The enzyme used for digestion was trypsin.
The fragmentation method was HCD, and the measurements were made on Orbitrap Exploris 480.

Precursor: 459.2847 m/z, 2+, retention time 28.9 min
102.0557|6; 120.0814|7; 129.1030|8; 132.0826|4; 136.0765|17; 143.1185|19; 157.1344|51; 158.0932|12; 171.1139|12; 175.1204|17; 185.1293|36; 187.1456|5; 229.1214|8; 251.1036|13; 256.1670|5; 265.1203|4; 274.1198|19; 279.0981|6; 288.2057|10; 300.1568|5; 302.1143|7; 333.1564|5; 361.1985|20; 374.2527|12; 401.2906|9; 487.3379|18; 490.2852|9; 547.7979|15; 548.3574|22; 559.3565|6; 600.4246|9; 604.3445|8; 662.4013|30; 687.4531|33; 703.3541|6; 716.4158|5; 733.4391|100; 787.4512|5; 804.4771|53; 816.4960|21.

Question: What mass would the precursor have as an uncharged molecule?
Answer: Computed: 916.555 Da. Method: (m/z − 1.00728) × 2.

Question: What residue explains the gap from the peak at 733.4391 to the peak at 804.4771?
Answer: The distance between the peaks is 71.0380, which fits the residue mass of alanine (A), 71.0371.

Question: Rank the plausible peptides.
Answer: LAANFILR, 99%

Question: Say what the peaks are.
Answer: 120.0814 F immonium | 157.1344 a2 | 158.0932 y1-NH3 | 175.1204 y1 | 185.1293 b2 | 256.1670 b3 | 288.2057 y2 | 333.1564 internal-ANF | 401.2906 y3 | 548.3574 y4 | 662.4013 y5 | 716.4158 y6-NH3 | 733.4391 y6 | 787.4512 y7-NH3 | 804.4771 y7

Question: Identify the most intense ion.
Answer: At m/z 733.4391 the ion is y6, which denotes the last 6 residues (ANFILR), charge 1+.

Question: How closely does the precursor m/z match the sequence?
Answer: The calculated m/z equals 459.2820; accordingly, the error equals +5.9 ppm.